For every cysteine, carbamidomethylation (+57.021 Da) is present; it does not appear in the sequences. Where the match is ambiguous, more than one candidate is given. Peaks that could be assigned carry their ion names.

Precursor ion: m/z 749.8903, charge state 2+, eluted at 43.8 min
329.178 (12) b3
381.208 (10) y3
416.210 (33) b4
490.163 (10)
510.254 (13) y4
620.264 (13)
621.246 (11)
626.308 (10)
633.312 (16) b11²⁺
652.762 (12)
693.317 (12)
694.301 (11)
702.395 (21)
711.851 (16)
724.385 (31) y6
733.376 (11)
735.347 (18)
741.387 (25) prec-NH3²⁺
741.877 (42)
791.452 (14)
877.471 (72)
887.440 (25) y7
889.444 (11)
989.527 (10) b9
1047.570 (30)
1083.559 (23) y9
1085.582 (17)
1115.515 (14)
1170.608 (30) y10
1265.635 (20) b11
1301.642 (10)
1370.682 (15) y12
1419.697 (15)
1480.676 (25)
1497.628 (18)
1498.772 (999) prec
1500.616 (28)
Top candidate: KAESPVYTIEFSK - confident, 99%
Modified residues: none
Intensity explained: 74%
Bonds covered: 8 of 12

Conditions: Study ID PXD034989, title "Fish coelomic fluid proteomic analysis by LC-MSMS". The protein sample was treated with trypsin for digestion. Instrument used: timsTOF Pro.